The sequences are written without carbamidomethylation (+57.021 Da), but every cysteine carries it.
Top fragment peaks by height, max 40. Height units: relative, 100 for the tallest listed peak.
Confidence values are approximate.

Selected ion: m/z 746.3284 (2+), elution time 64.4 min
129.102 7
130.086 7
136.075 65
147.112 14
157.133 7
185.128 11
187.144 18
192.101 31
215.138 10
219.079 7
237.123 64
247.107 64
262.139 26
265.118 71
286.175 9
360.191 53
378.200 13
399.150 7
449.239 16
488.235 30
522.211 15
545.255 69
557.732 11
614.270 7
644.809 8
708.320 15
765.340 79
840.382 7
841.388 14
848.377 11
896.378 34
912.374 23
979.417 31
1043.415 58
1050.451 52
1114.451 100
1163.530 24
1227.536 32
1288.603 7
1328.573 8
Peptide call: YTIAMM[Oxidation]GYGPEDK
Certainty: 65%
Alternatives: YTIAM[Oxidation]MGYGPEDK (30%)
Localization is not certain.
From protein: Lactoylglutathione lyase (AXG93_939s1370, A0A176VLZ5)
Location: 269-281
Measured neutral mass: 1490.642 Da
Annotation, assuming the first: {"129.10": "y1-H2O+", "130.09": "y1-NH3+", "136.08": "immonium Y", "147.11": "y1+", "157.13": "IA-CO internal", "185.13": "IA internal", "187.14": "TI-CO internal", "215.14": "TI internal", "237.12": "a2+", "247.11": "b2-H2O+", "262.14": "y2+", "265.12": "b2+", "286.18": "TIA internal", "360.19": "b3-H2O+", "378.20": "b3+", "399.15": "GPED internal", "449.24": "b4+", "488.24": "y4+", "522.21": "y9++", "545.26": "y5+", "557.73": "y10++", "614.27": "y11++", "708.32": "y6+", "765.34": "y7+", "848.38": "y8-CH4SO+", "912.37": "y8+", "979.42": "y9-CH4SO+", "1043.42": "y9+", "1050.45": "y10-CH4SO+", "1114.45": "y10+", "1163.53": "y11-CH4SO+", "1227.54": "y11+", "1328.57": "y12+"}

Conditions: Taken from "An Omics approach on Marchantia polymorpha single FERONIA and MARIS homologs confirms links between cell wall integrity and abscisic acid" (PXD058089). Organism(s): Marchantia polymorpha. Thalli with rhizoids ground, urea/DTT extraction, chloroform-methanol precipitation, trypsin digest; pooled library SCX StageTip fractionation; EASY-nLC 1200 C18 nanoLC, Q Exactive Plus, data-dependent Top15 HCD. Sample details: run type: fraction series; material: thallus with rhizoids; pooled conditions: Tak-1, Tak-2, Mpfer-1, Mpmri-1; extract: strong cation exchange fractionation; fraction: SCX fraction 5. Protease: trypsin. For these measurements the instrument was Q Exactive Plus and fragmentation was done by HCD.